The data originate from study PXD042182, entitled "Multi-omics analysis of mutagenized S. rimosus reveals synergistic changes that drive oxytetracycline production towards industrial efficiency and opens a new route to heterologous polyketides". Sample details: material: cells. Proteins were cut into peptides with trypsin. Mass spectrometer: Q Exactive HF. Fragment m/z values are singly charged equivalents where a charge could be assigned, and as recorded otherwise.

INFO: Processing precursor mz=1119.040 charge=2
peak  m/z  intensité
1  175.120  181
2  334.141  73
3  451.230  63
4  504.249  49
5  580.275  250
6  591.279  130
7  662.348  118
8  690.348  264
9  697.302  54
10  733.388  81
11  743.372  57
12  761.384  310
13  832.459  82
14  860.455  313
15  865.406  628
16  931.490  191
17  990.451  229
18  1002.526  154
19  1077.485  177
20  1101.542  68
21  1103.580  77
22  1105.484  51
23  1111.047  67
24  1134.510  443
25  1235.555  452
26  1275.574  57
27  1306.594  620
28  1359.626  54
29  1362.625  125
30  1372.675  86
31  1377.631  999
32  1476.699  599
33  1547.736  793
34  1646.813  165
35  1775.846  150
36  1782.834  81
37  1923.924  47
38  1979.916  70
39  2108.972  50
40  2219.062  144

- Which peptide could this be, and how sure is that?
  * KEGFEVAVAATGPDGLDEFER	near certain

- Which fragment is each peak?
  - 175.120: y1
- 334.141: int. EGF
- 451.230: y3
- 580.275: y4
- 591.279: b5
- 662.348: a6
- 690.348: b6
- 733.388: a7
- 743.372: b7-H2O
- 761.384: b7
- 832.459: a8
- 860.455: b8
- 865.406: y7
- 931.490: b9
- 1002.526: b10
- 1077.485: y9
- 1103.580: b11
- 1134.510: y10
- 1235.555: y11
- 1306.594: y12
- 1359.626: y13-H2O
- 1372.675: b14
- 1377.631: y13
- 1476.699: y14
- 1547.736: y15
- 1646.813: y16
- 1775.846: y17
- 2108.972: y20

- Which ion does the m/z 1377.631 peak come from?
  The ion at m/z 1377.631 is y13, corresponding to the last 13 residues (AATGPDGLDEFER), charge 1+.

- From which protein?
  Sensory transduction protein RegX3 (regX1, A0ABY3Z1A2), residues 23 to 43.